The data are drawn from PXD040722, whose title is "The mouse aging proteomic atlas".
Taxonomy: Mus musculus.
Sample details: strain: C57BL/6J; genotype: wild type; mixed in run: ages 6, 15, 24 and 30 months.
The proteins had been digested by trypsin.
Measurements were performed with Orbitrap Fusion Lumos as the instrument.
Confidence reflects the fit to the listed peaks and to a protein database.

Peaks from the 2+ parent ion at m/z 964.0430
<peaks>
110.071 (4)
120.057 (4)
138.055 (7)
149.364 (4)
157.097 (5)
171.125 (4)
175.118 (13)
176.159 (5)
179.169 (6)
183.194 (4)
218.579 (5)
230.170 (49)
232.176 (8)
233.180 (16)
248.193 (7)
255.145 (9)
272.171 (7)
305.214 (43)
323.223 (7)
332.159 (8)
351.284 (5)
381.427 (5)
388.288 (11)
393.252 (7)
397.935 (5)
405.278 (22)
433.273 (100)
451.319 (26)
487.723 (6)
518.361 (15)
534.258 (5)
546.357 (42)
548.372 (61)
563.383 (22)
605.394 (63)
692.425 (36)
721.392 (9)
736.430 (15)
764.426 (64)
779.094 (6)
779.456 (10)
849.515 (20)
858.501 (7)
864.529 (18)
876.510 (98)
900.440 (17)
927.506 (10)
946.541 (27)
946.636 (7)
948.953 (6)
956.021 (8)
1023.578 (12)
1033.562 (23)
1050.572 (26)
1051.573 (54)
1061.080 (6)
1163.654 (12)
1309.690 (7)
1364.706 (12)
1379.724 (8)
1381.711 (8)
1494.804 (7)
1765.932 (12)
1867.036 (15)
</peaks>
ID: (tmtpro)-QIW(diox)LSSPSSGPK(tmtpro), probability 90%
PTMs: a TMTpro tag on the N-terminus, dioxidation on W3 and a TMTpro tag on K12
Chemical formula: C74[13C]14H141N17[15N]4O26
Share of listed intensity explained: 64%
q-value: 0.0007
Protein's organism: Mus musculus
Matched peaks:
451.32,y1
548.37,y2
605.39,y3
692.43,y4
779.46,y5
876.51,y6
1050.57,y8
1163.65,y9
1494.80,y11
433.27,b1
546.36,b2
764.43,b3
1051.57,b6
858.50,y6-H2O
1364.71,y10-NH3
1033.56,b6-H2O
405.28,a1
518.36,a2
736.43,a3
1023.58,a6
332.16,int(IW(diox))
305.21,cleaved tag